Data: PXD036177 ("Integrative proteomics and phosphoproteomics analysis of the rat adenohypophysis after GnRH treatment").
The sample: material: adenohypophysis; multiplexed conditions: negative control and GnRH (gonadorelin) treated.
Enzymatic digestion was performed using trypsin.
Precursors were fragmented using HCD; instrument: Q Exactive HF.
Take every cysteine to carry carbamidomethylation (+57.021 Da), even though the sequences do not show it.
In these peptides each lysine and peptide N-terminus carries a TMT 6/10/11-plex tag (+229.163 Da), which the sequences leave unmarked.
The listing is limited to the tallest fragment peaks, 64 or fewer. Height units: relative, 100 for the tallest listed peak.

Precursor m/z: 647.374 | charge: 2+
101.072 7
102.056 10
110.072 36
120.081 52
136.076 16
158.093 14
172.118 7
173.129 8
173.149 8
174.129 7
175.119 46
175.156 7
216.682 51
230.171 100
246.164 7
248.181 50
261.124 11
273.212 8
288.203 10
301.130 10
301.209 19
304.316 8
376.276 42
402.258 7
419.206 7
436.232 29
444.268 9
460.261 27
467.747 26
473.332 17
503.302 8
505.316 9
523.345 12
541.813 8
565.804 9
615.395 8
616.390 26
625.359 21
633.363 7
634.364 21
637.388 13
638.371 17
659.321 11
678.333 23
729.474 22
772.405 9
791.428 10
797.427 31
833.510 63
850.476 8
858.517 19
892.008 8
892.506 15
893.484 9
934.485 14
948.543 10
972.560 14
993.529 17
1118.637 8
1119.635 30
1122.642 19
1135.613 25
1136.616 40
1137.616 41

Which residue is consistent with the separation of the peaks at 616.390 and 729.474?
The step is 113.084; leucine or isoleucine (L/I) has residue mass 113.084 and matches it.

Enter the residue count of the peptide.
Residue count: 10.

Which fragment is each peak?
175.119  y1
436.232  y4
791.428  y7
892.506  y8
993.529  y9
301.209  b1
402.258  b2
503.302  b3
616.390  b4
729.474  b5
858.517  b6
972.560  b8
1119.635  b9
158.093  y1-NH3
419.206  y4-NH3
273.212  a1
638.371  p-H2O(2+)
102.056  E immonium
120.081  F immonium
230.171  cleaved tag

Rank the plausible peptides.
ATTLLEGGFR
ID confidence: 99%